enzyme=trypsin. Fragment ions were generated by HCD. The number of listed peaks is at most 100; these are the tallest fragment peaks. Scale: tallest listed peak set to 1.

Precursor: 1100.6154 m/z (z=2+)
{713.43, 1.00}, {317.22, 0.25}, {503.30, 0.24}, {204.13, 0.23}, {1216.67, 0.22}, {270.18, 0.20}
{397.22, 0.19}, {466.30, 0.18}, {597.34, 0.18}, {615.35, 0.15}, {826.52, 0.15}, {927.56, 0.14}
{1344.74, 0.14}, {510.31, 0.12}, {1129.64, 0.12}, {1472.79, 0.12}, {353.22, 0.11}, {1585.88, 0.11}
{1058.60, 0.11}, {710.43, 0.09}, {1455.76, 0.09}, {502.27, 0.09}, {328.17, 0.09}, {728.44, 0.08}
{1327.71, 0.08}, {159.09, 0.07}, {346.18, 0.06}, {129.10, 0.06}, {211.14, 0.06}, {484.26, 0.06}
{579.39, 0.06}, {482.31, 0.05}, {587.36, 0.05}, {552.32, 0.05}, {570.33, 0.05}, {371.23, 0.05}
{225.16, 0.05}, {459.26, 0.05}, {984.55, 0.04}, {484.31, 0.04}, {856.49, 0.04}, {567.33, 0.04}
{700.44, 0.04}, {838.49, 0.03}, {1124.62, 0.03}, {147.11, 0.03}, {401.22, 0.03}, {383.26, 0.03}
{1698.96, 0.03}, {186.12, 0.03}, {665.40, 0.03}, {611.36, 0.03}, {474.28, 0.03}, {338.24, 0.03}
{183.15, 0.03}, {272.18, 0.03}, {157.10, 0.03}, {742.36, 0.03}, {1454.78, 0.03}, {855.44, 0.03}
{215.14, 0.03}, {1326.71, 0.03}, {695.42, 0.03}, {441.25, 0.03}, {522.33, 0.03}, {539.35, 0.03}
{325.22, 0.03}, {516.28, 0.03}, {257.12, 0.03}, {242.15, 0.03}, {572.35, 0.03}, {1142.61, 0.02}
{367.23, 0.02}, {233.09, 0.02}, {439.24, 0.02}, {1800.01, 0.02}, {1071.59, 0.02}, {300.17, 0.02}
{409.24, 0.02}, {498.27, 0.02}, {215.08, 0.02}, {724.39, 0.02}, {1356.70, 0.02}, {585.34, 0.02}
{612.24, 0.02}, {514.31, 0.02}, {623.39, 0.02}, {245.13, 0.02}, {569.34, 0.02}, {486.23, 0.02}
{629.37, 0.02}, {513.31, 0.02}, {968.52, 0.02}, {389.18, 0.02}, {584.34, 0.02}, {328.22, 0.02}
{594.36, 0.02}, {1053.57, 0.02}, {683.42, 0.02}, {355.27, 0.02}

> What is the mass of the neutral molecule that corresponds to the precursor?
The m/z less the proton mass (1.00728), all multiplied by 2, is 2199.216 Da.

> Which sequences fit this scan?
GVLMTLLQQSAMTLPLWIGK
Confidence: confident, 99%

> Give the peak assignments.
713.43 = y6, 317.22 = y3, 503.30 = y4, 204.13 = y2, 1216.67 = y11, 270.18 = b3, 397.22 = internal PLW, 597.34 = b6-18, 615.35 = b6, 826.52 = y7, 927.56 = y8, 1344.74 = y12, 510.31 = internal LPLW, 1129.64 = y10, 1472.79 = y13, 1585.88 = y14, 1058.60 = y9, 710.43 = b7-18, 1455.76 = y13-17, 502.27 = b5, 328.17 = internal LMT-18, 728.44 = b7, 1327.71 = y12-17, 159.09 = W immonium, 346.18 = internal LMT, 129.10 = a2, 211.14 = internal LP, 484.26 = b5-18, 587.36 = a6, 459.26 = internal LMTL, 984.55 = b9, 856.49 = b8, 567.33 = internal PLWIG, 700.44 = a7, 838.49 = b8-18, 1124.62 = b11-18, 147.11 = y1, 401.22 = b4, 1698.96 = y15, 186.12 = y2-18, 474.28 = a5, 183.15 = internal LP-28, 272.18 = internal LW-28, 157.10 = b2, 1454.78 = y13-18, 215.14 = internal TL, 1326.71 = y12-18, 257.12 = internal QQ, 242.15 = internal LQ, 233.09 = internal MT, 1800.01 = y16, 1071.59 = b10, 300.17 = internal LW, 215.08 = internal MT-18, 1356.70 = b13-18, 245.13 = internal LM, 328.22 = internal TLL, 1053.57 = b10-18

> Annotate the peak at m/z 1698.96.
That peak, m/z 1698.96, is y15: the last 15 residues (LLQQSAMTLPLWIGK), charge 1+.

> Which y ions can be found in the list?
y1, y2, y3, y4, y6, y7, y8, y9, y10, y11, y12, y13, y14, y15 and y16.

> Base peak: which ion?
m/z 713.43: y6, the last 6 residues (PLWIGK), charge 1+.